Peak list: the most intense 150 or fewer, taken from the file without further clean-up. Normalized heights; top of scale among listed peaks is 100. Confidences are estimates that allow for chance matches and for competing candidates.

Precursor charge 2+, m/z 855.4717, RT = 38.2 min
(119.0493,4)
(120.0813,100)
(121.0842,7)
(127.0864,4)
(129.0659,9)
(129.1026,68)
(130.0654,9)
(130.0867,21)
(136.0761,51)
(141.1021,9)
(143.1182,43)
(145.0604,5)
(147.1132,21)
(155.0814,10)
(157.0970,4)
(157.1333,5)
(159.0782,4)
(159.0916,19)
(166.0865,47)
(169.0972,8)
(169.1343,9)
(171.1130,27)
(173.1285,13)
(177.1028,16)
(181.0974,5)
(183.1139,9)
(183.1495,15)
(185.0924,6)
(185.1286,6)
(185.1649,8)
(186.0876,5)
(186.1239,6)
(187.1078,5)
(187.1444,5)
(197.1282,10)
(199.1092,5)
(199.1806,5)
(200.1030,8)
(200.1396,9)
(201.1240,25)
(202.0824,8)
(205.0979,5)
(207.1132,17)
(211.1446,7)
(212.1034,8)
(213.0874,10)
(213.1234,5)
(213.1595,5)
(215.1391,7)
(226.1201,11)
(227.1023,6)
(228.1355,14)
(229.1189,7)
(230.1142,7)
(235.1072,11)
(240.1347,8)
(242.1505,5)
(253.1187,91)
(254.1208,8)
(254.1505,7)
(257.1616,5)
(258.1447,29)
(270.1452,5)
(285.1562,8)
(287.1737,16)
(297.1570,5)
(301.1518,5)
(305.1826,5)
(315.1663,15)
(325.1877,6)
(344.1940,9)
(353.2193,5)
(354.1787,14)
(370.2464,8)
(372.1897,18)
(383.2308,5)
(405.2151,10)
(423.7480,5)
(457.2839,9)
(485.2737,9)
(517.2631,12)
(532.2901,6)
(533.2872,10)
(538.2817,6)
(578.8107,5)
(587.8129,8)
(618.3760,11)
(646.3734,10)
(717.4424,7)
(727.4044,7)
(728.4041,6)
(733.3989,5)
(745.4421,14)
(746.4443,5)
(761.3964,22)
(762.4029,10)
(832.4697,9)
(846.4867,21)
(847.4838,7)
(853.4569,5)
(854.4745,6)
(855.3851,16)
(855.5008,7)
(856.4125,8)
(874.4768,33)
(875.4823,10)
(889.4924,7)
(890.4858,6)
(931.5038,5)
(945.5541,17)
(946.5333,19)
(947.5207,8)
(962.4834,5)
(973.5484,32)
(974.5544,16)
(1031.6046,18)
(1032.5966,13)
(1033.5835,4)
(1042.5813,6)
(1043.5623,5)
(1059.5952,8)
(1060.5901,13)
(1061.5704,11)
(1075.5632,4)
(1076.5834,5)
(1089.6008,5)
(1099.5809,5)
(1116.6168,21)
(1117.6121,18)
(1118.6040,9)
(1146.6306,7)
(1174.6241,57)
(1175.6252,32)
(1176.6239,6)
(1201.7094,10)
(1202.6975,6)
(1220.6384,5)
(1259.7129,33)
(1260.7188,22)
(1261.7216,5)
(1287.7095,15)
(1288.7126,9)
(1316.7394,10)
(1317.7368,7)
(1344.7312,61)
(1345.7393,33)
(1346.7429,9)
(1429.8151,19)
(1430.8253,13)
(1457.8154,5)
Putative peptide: LDFRTQIVSGGIGISF
Est. probability: 0.90
Bond coverage: 11 of 15
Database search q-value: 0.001
Source protein: Outer membrane protein beta-barrel domain-containing protein (NITMOv2_4554, A0A0K2GJ06)
Location: 218-233
Organism: Nitrospira moscoviensis
Precursor neutral mass: 1708.929 Da
Residues whose order the peaks leave open: L1-D2, F3-R4, T5-Q6
Peak identities: 166.0865 y1; 253.1187 y2; 229.1189 b2; 532.2901 b4; 761.3964 b6; 874.4768 b7; 973.5484 b8; 1060.5901 b9; 1174.6241 b11; 587.8129 b11^2+; 1287.7095 b12; 1344.7312 b13; 1457.8154 b14; 235.1072 y2-H2O; 405.2151 y4-H2O; 1059.5952 y11-H2O; 1316.7394 y13-H2O; 1043.5623 b9-NH3; 578.8107 b11-H2O^2+; 201.1240 a2; 733.3989 a6; 846.4867 a7; 945.5541 a8; 1146.6306 a11; 1259.7129 a12; 1429.8151 a14; 202.0824 SGG internal; 228.1355 GGI internal; 240.1347 GIS-H2O internal; 258.1447 GIS internal; 285.1562 GGIG internal; 301.1518 VSGG internal; 315.1663 SGGI internal; 533.2872 FRTQ internal; 120.0813 imm. F; 121.0842 imm. F M+1; 254.1208 y2 M+1; 762.4029 b6 M+1; 847.4838 a7 M+1; 875.4823 b7 M+1; 974.5544 b8 M+1; 1175.6252 b11 M+1; 1176.6239 b11 M+2; 1260.7188 a12 M+1; 1261.7216 a12 M+2; 1288.7126 b12 M+1; 1317.7368 y13-H2O M+1; 1345.7393 b13 M+1; 1346.7429 b13 M+2; 1430.8253 a14 M+1

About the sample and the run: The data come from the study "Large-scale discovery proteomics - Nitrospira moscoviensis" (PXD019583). The sample was taken from Nitrospira moscoviensis. Sample conditions: strain: M-1; genome: NZ_CP011801.1; material: cells; medium: NOB mineral salts medium with nitrite; setting: membrane bioreactor, steady state; extract: membrane protein fraction (DDM solubilised). The digestion used trypsin. Which instrument? Q Exactive.